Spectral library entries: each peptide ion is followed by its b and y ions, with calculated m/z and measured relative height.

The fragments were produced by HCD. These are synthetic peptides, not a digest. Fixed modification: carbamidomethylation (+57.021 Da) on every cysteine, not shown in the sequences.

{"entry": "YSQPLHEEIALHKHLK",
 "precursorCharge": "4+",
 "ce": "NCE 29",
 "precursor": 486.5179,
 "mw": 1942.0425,
 "mz_values": [147.113, 251.103, 260.197, 331.708, 388.250, 397.256, 423.769, 452.258, 480.311, 489.953, 522.303, 525.351, 544.832, 549.267, 594.000, 609.354, 662.410, 677.883, 734.425, 775.494, 782.952, 846.531, 959.615, 1217.700],
 "intensity_values": [25, 17, 14, 11, 2, 19, 8, 11, 6, 5, 59, 18, 6, 3, 10, 12, 19, 49, 14, 9, 100, 7, 3, 5],
 "annotation": ["y1", "b2", "y2", "y5 2+", "y6 2+", "y3", "y7 2+", "y11 3+", "y8 2+", "y12 3+", "y13 3+", "y4", "y9 2+", "b9 2+", "y15 3+", "y10 2+", "y5", "y11 2+", "y12 2+", "y6", "y13 2+", "y7", "y8", "y10"]}

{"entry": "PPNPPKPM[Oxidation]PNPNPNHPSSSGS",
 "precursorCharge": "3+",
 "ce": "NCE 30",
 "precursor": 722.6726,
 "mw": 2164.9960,
 "mz_values": [106.050, 195.113, 309.156, 438.226, 503.261, 521.220, 540.739, 543.774, 592.300, 631.356, 646.287, 649.322, 658.279, 754.869, 768.331, 823.399, 869.375, 875.444, 880.905, 929.431, 983.418, 986.453, 1034.979, 1080.470, 1086.540, 1291.566],
 "intensity_values": [4, 12, 32, 7, 17, 100, 32, 39, 5, 14, 22, 19, 14, 12, 7, 54, 58, 16, 10, 42, 8, 10, 12, 62, 10, 15],
 "annotation": ["y1", "b2", "b3", "b8 2+", "b5", "y6", "y11 2+", "b10 2+", "b11 2+", "b6", "y13 2+", "b12 2+", "y7", "b14 2+", "y15 2+", "b15 2+", "y9", "b8", "y17 2+", "y18 2+", "y10", "y19 2+", "y20 2+", "y11", "b10", "y13"]}

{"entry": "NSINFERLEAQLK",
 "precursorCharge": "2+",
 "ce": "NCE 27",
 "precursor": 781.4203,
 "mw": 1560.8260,
 "mz_values": [147.113, 260.197, 459.293, 651.826, 1103.548, 1174.585, 1302.644, 1415.728],
 "intensity_values": [100, 100, 100, 50, 100, 50, 100, 50],
 "annotation": ["y1", "y2", "y4", "b11 2+", "b9", "b10", "b11", "b12"]}

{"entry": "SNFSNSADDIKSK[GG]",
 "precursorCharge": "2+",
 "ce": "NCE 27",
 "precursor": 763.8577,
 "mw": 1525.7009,
 "mz_values": [202.082, 261.156, 348.188, 349.151, 436.183, 476.283, 589.367, 637.258, 663.320, 704.394, 708.295, 720.342, 819.421, 890.458, 938.349, 977.490, 1051.433, 1091.533, 1178.565, 1266.560, 1325.633],
 "intensity_values": [100, 20, 40, 47, 12, 68, 37, 11, 35, 26, 6, 6, 66, 64, 10, 72, 7, 58, 83, 9, 20],
 "annotation": ["b2", "y1", "y2", "b3", "b4", "y3", "y4", "b6", "y11 2+", "y5", "b7", "y12 2+", "y6", "y7", "b9", "y8", "b10", "y9", "y10", "b12", "y11"]}

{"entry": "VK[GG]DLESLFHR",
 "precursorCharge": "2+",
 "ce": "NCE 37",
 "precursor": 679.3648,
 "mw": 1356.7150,
 "mz_values": [175.119, 312.178, 457.241, 459.246, 572.330, 659.362, 699.367, 788.405, 901.489, 1016.516, 1258.654],
 "intensity_values": [33, 14, 5, 15, 6, 35, 5, 37, 44, 100, 8],
 "annotation": ["y1", "y2", "b3", "y3", "y4", "y5", "b5", "y6", "y7", "y8", "y9"]}

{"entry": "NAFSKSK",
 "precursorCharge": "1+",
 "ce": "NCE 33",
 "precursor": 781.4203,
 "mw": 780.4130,
 "mz_values": [147.113, 186.087, 234.145, 333.156, 362.240, 420.188, 449.272, 548.283, 596.340, 635.315],
 "intensity_values": [10, 61, 29, 100, 43, 40, 84, 14, 43, 61],
 "annotation": ["y1", "b2", "y2", "b3", "y3", "b4", "y4", "b5", "y5", "b6"]}

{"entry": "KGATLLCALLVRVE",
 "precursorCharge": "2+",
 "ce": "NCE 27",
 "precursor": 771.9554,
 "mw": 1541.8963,
 "mz_values": [148.060, 186.124, 247.129, 257.161, 358.208, 403.230, 471.293, 502.298, 584.377, 615.382, 648.895, 698.429, 728.466, 744.407, 799.504, 815.444, 928.528, 959.534, 1041.613, 1072.618, 1140.681, 1185.702, 1286.750, 1357.787, 1414.809],
 "intensity_values": [12, 8, 7, 16, 14, 45, 41, 31, 53, 35, 52, 66, 27, 18, 40, 12, 22, 100, 19, 66, 19, 20, 15, 6, 20],
 "annotation": ["y1", "b2", "y2", "b3", "b4", "y3", "b5", "y4", "b6", "y5", "b12 2+", "b13 2+", "y6", "b7", "y7", "b8", "b9", "y8", "b10", "y9", "b11", "y10", "y11", "y12", "y13"]}

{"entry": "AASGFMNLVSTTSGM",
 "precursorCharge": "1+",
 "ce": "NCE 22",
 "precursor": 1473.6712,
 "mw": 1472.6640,
 "mz_values": [583.239, 679.287, 682.308, 792.371, 795.392, 891.439, 909.435, 978.471, 1040.475, 1079.519, 1180.567, 1244.565, 1267.599, 1324.620, 1331.597],
 "intensity_values": [3, 5, 7, 44, 9, 100, 15, 29, 9, 15, 16, 6, 14, 12, 10],
 "annotation": ["y6", "b7", "y7", "b8", "y8", "b9", "y9", "b10", "y10", "b11", "b12", "y12", "b13", "b14", "y13"]}

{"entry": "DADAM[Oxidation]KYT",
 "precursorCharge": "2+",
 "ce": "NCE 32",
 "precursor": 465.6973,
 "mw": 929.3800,
 "mz_values": [120.066, 187.071, 283.129, 302.098, 315.152, 373.135, 411.224, 520.171, 558.259, 629.296, 648.266, 744.323, 811.329],
 "intensity_values": [58, 100, 5, 31, 5, 15, 35, 10, 13, 20, 3, 25, 3],
 "annotation": ["y1", "b2", "y2", "b3", "y5 2+", "b4", "y3", "b5", "y4", "y5", "b6", "y6", "b7"]}

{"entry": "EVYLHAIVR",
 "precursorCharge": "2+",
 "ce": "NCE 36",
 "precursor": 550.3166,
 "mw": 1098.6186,
 "mz_values": [175.119, 229.118, 274.187, 298.187, 354.729, 387.271, 392.182, 436.261, 458.309, 485.795, 595.367, 708.452, 713.362, 871.515, 970.583],
 "intensity_values": [19, 32, 6, 57, 12, 14, 10, 13, 65, 3, 100, 44, 2, 55, 2],
 "annotation": ["y1", "b2", "y2", "y5 2+", "y6 2+", "y3", "b3", "y7 2+", "y4", "y8 2+", "y5", "y6", "b6", "y7", "y8"]}